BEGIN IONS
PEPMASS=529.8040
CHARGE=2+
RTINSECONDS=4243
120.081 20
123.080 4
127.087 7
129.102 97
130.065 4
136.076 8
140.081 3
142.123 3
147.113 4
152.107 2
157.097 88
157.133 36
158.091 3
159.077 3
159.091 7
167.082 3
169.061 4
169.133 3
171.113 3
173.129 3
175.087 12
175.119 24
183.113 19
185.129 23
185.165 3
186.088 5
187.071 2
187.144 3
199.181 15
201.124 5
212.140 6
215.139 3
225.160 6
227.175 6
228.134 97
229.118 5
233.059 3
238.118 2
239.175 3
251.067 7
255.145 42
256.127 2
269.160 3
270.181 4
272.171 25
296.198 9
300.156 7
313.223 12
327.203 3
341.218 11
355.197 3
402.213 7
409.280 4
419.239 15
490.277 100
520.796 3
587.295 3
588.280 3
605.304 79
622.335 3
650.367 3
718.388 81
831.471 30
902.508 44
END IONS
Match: GVALLDAFPR (very strong, 99%)
Formula: C49H79N13O13; Bonds covered: 8 of 9; Protein: Choline/carnitine acyltransferase domain-containing protein (PTSG_05934, F2UD75); Order not shown by the fragments: G1-V2
Matched peaks:
immonium F: 120.081
a2: 129.102
b2: 157.097
internal-AL-CO: 157.133
y1-NH3: 158.091
internal-DA-CO: 159.077
internal-VA: 171.113
y1: 175.119
internal-AL: 185.129
internal-DA: 187.071
internal-LL-CO: 199.181
internal-LD-CO: 201.124
internal-LL: 227.175
b3: 228.134
internal-LD: 229.118
y2-NH3: 255.145
y2: 272.171
internal-LDA: 300.156
a4: 313.223
b4: 341.218
y3-NH3: 402.213
y3: 419.239
y4: 490.277
precursor-H2O 2+: 520.796
y5-H2O: 587.295
y5-NH3: 588.280
y5: 605.304
y6: 718.388
y7: 831.471
y8: 902.508

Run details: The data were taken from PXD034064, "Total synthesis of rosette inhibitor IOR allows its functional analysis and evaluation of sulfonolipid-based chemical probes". The sample was digested using trypsin.